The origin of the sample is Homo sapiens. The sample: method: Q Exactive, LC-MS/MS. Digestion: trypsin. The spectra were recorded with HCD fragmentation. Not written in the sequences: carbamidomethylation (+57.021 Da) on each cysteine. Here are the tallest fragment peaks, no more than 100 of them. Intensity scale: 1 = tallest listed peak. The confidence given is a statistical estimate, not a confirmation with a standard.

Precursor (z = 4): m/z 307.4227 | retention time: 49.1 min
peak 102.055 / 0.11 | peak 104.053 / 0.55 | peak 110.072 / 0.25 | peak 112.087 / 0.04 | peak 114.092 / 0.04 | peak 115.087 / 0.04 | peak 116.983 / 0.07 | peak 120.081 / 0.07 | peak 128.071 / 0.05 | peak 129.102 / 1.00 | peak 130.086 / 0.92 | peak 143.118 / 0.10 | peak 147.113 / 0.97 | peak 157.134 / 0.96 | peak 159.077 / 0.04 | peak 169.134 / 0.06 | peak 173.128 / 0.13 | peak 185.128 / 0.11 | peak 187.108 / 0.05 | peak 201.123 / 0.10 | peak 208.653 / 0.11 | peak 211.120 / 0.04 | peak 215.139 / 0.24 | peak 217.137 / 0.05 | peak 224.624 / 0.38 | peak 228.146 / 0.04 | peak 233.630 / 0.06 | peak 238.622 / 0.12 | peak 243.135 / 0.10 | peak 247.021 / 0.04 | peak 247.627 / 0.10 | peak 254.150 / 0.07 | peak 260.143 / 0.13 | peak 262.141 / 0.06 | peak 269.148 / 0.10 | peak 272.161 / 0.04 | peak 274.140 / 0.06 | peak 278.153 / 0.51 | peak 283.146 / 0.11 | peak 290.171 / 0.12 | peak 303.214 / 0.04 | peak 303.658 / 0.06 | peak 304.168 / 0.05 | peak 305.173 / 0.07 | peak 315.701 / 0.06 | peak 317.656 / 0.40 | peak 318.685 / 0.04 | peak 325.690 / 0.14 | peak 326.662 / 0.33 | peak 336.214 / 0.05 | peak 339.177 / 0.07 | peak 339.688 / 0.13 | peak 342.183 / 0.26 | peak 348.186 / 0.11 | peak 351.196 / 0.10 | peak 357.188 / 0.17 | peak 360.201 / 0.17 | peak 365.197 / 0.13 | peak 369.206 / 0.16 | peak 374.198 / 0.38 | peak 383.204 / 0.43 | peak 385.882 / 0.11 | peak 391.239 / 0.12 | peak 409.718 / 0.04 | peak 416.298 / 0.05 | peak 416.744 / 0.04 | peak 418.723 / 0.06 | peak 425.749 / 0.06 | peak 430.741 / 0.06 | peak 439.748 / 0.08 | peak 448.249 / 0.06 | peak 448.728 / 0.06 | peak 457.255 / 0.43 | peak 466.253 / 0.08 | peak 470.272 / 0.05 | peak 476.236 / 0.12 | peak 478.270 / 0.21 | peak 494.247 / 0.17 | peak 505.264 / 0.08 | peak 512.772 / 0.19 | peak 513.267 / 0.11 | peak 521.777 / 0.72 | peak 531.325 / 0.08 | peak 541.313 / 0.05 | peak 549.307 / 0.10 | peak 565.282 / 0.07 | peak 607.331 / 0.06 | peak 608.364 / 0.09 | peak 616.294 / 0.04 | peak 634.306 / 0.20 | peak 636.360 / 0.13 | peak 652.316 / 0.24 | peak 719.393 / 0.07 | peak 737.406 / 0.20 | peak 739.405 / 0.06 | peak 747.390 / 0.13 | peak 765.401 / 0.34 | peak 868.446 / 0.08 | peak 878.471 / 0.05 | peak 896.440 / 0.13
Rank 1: AIEARHASLMK
Confidence: 0.99
Not ruled out: none close
Modified residues: none
Share of listed intensity explained: 56%
Bond coverage: 9 of 10
Precursor neutral mass: 1225.662 Da
Order taken from the database: A4-R5
Fragment matches: 102.06 [imm. E]; 104.05 [imm. M]; 110.07 [imm. H]; 112.09 [imm. R-NH3]; 129.10 [y1-H2O]; 130.09 [y1-NH3]; 147.11 [y1]; 157.13 [a2]; 159.08 [int AS]; 173.13 [int SL-CO]; 185.13 [b2]; 201.12 [int SL]; 215.14 [int IE-CO]; 228.15 [int AR]; 243.14 [int IE]; 254.15 [int ASL-H2O]; 260.14 [y2-H2O]; 272.16 [int ASL]; 278.15 [y2]; 305.17 [y8 3+]; 339.18 [int EAR-H2O]; 339.69 [b6 2+]; 348.19 [y9 3+]; 357.19 [int EAR]; 385.88 [y10 3+]; 391.24 [y3]; 409.72 [b8-H2O 2+]; 418.72 [b8 2+]; 448.25 [y8-H2O 2+]; 457.26 [y8 2+]; 470.27 [int IEAR]; 478.27 [y4]; 494.25 [int EARH]; 512.77 [y9-H2O 2+]; 513.27 [y9-NH3 2+]; 521.78 [y9 2+]; 541.31 [b5]; 549.31 [y5]